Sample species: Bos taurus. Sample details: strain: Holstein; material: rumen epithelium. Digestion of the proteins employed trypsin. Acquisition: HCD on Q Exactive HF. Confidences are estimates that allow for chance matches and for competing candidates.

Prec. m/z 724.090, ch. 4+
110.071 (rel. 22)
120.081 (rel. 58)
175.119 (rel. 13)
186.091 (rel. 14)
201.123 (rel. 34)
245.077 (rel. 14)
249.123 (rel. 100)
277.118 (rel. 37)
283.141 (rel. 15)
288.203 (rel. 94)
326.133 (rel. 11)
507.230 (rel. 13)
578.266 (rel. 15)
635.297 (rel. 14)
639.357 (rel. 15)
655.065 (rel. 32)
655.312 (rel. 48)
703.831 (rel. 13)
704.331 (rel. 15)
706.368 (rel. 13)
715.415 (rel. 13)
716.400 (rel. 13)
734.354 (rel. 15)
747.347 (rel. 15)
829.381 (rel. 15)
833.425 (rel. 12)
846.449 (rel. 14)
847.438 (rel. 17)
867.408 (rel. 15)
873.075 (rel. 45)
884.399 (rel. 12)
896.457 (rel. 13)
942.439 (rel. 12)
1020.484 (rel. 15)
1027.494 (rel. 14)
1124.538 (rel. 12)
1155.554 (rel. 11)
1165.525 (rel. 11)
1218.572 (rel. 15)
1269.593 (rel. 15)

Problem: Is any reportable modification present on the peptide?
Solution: No, none to report.

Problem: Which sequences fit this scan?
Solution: {"FEPGQSHAGVVQYSHNQMQEHVDLR": "99%"}

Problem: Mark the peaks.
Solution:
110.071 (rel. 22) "imm. H"
120.081 (rel. 58) "imm. F"
175.119 (rel. 13) "y1"
186.091 (rel. 14) "?"
201.123 (rel. 34) "?"
245.077 (rel. 14) "?"
249.123 (rel. 100) "a2"
277.118 (rel. 37) "b2"
283.141 (rel. 15) "int(PGQ)"
288.203 (rel. 94) "y2"
326.133 (rel. 11) "?"
507.230 (rel. 13) "int(PGQSH)"
578.266 (rel. 15) "int(PGQSHA)"
635.297 (rel. 14) "y10++"
639.357 (rel. 15) "y5"
655.065 (rel. 32) "y23++++"
655.312 (rel. 48) "y23++++ isotope"
703.831 (rel. 13) "y11++"
704.331 (rel. 15) "y18+++"
706.368 (rel. 13) "?"
715.415 (rel. 13) "?"
716.400 (rel. 13) "?"
734.354 (rel. 15) "?"
747.347 (rel. 15) "y12++"
829.381 (rel. 15) "?"
833.425 (rel. 12) "?"
846.449 (rel. 14) "?"
847.438 (rel. 17) "?"
867.408 (rel. 15) "?"
873.075 (rel. 45) "y23+++"
884.399 (rel. 12) "y14-NH3++"
896.457 (rel. 13) "y7"
942.439 (rel. 12) "y15++"
1020.484 (rel. 15) "y17++"
1027.494 (rel. 14) "y8"
1124.538 (rel. 12) "y19++"
1155.554 (rel. 11) "y9"
1165.525 (rel. 11) "?"
1218.572 (rel. 15) "?"
1269.593 (rel. 15) "y10"